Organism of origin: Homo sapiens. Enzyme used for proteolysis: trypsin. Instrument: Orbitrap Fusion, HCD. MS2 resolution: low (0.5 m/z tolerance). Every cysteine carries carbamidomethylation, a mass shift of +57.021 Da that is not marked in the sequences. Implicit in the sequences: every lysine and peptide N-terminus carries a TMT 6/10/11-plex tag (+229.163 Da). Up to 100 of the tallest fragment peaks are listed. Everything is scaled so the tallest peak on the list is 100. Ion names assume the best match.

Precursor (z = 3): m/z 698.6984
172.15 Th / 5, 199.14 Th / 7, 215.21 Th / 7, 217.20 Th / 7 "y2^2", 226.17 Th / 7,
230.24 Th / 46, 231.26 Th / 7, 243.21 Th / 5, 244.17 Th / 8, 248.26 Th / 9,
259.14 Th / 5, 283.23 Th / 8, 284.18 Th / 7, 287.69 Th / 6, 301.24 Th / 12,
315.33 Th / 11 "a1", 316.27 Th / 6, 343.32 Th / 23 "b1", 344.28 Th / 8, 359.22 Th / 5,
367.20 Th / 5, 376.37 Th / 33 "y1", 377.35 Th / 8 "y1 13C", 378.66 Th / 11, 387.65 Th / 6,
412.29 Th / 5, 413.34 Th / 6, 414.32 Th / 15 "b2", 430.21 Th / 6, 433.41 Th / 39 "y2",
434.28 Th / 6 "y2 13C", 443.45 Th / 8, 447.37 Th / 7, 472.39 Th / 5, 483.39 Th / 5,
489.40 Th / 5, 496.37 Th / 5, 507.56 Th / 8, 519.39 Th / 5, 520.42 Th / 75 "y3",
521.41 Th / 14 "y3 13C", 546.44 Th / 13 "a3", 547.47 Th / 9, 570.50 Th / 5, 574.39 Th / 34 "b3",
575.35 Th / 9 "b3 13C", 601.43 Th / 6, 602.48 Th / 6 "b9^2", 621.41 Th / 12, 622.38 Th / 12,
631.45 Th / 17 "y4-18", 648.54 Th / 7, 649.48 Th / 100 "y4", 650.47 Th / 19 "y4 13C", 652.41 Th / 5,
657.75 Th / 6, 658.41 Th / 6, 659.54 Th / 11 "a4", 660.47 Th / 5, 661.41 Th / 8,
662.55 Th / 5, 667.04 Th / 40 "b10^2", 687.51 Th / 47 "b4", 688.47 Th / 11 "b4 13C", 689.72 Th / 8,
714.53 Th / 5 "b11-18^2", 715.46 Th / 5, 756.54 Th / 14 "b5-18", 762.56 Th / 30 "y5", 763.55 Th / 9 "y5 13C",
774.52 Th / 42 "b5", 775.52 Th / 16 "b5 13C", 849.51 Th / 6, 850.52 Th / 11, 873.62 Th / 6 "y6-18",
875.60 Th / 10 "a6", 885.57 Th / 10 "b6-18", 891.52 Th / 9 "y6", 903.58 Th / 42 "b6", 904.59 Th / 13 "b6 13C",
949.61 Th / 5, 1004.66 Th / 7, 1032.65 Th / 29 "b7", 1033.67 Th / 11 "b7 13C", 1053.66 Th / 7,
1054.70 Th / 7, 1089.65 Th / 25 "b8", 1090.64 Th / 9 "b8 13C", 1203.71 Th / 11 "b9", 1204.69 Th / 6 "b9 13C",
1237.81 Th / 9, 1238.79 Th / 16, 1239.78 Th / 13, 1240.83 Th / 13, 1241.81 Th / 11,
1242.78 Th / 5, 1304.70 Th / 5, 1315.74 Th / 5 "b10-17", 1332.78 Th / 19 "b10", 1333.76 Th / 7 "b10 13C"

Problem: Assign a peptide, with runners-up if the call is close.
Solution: LACLSEEGNEIESGK - 0.99

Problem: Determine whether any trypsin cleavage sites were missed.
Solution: Missed cleavages: none.

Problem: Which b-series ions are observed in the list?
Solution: b1, b2, b3, b4, b5, b6, b7, b8, b9 and b10.